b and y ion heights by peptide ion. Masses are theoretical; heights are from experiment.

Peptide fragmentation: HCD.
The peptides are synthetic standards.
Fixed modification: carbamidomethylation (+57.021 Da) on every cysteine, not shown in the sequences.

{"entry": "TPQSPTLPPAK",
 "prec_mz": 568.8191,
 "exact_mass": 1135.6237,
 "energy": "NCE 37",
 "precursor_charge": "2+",
 "mz_values": [147.113, 199.108, 218.150, 315.203, 327.166, 362.224, 412.255, 414.198, 511.251, 518.295, 525.340, 612.299, 626.387, 723.440, 725.383, 810.472, 938.531],
 "intensity_values": [70, 80, 30, 170, 30, 30, 999, 60, 10, 50, 50, 20, 20, 200, 50, 150, 40],
 "ann": ["y(1)", "b(2)", "y(2)", "y(3)", "b(3)", "y(7)++", "y(4)", "b(4)", "b(5)", "y(10)++", "y(5)", "b(6)", "y(6)", "y(7)", "b(7)", "y(8)", "y(9)"]}

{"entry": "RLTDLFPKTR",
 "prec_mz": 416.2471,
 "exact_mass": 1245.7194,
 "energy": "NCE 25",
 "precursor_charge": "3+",
 "mz_values": [251.161, 276.167, 324.695, 381.237, 404.262, 486.267, 501.314, 599.351, 648.383, 746.420],
 "intensity_values": [475, 25, 75, 200, 100, 549, 999, 674, 50, 200],
 "ann": ["y(4)++", "y(2)", "y(5)++", "y(6)++", "y(3)", "b(4)", "y(4)", "b(5)", "y(5)", "b(6)"]}

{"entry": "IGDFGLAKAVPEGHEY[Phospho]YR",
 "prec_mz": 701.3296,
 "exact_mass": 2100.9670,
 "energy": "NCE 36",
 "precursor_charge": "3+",
 "mz_values": [171.113, 175.119, 286.140, 424.160, 433.208, 452.671, 490.230, 565.719, 581.212, 615.253, 674.351, 710.255, 714.819, 750.338, 835.390, 847.313, 873.483, 904.335, 972.551, 994.949, 1130.430, 1229.499, 1300.536],
 "intensity_values": [100, 200, 250, 150, 50, 100, 70, 420, 220, 80, 50, 190, 110, 70, 50, 70, 110, 290, 90, 80, 999, 110, 140],
 "ann": ["b(2)", "y(1)", "b(3)", "y(5)++", "b(4)", "y(6)++", "b(5)", "y(8)++", "y(3)", "y(9)++", "b(7)", "y(4)", "y(11)++", "y(12)++", "y(14)++", "y(5)", "b(9)", "y(6)", "b(10)", "y(17)++", "y(8)", "y(9)", "y(10)"]}

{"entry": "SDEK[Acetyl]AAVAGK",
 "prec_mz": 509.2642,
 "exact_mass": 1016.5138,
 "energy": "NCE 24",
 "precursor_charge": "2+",
 "mz_values": [147.113, 203.066, 204.134, 275.171, 332.109, 343.713, 374.240, 408.235, 445.277, 465.748, 502.214, 516.314, 573.251, 644.289, 686.420, 743.357, 814.394, 815.462, 871.416, 930.489],
 "intensity_values": [60, 450, 330, 599, 170, 60, 240, 470, 440, 170, 280, 999, 140, 160, 539, 130, 70, 410, 10, 30],
 "ann": ["y(1)", "b(2)", "y(2)", "y(3)", "b(3)", "y(7)++", "y(4)", "y(8)++", "y(5)", "y(9)++", "b(4)", "y(6)", "b(5)", "b(6)", "y(7)", "b(7)", "b(8)", "y(8)", "b(9)", "y(9)"]}

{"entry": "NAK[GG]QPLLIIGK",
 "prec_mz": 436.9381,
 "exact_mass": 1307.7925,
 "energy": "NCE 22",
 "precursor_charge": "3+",
 "mz_values": [147.113, 186.087, 204.134, 214.616, 215.655, 272.197, 278.646, 317.218, 327.172, 377.265, 383.714, 430.302, 440.256, 543.386, 553.340, 556.284, 562.364, 597.882, 653.337, 656.471, 753.523, 766.421, 879.505],
 "intensity_values": [60, 120, 150, 20, 30, 60, 150, 260, 50, 509, 180, 430, 50, 999, 20, 190, 190, 80, 30, 100, 470, 110, 40],
 "ann": ["y(1)", "b(2)", "y(2)", "b(3)++", "y(4)++", "y(5)++", "b(4)++", "y(3)", "b(5)++", "y(7)++", "b(6)++", "y(4)", "b(7)++", "y(5)", "b(9)++", "b(4)", "y(9)++", "y(10)++", "b(5)", "y(6)", "y(7)", "b(6)", "b(7)"]}

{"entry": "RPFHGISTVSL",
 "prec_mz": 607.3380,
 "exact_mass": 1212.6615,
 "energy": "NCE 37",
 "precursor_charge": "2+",
 "mz_values": [110.071, 132.102, 219.134, 254.161, 298.159, 354.701, 398.217, 401.230, 448.741, 538.288, 541.791, 595.310, 708.394, 795.426, 896.474, 995.542, 1082.574],
 "intensity_values": [173, 518, 876, 86, 999, 974, 542, 136, 148, 419, 123, 777, 542, 210, 567, 234, 74],
 "ann": ["imm(H)", "y(1)", "y(2)", "b(2)", "b(5)++", "b(6)++", "b(7)++", "b(3)", "b(8)++", "b(4)", "b(10)++", "b(5)", "b(6)", "b(7)", "b(8)", "b(9)", "b(10)"]}